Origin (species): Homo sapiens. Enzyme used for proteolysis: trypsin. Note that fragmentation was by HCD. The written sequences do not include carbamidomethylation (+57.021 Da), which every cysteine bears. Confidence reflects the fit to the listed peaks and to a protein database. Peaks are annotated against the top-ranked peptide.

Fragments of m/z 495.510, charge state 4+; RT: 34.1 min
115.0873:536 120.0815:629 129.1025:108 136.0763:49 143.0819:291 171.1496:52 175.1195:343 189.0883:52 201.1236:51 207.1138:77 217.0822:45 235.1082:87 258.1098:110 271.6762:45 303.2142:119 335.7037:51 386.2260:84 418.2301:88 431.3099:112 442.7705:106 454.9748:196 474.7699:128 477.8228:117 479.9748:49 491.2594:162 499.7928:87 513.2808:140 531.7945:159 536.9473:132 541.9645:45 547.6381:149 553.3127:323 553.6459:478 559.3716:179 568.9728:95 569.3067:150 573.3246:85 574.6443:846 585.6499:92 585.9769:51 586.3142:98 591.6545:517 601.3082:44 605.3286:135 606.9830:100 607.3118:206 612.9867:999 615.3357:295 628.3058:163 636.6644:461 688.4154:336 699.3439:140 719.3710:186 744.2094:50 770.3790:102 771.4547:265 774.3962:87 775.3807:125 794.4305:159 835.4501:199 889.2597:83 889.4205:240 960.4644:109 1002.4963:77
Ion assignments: 175.1195 y1+ +R; 303.2142 y2+ +K; 431.3099 y3+ +K; 559.3716 y4+ +Q; 688.4154 y5+ +E; 835.4501 y6+ +M(+15.99); 418.2301 y6++; 474.7699 y7++ +L; 531.7945 y8++ +N; 605.3286 y9++ +F; 536.9473 y12+++ +RQD; 574.6443 y13+++ +L; 612.9867 y14+++ +D; 636.6644 y15+++ +A; 143.0819 b2+ +AA; 258.1098 b3+ +D; 770.3790 b7+; 271.6762 y4-NH3++; 335.7037 y5-H2O++; 771.4547 y6-CH4SO+; 386.2260 y6-CH4SO++; 442.7705 y7-CH4SO++; 499.7928 y8-CH4SO++; 573.3246 y9-CH4SO++; 115.0873 a2+; 491.2594 p-NH3++++; 513.2808 internal DLRQ; 120.0815 immonium F
Assignment: AADLRQDFNLM(+15.99)EQKKR - 99%
Theoretical neutral mass: 1978.0054 Da; Protein's organism: Homo sapiens; Observed mass: 1978.011 Da; Order not fixed by the main ion series: R5-D7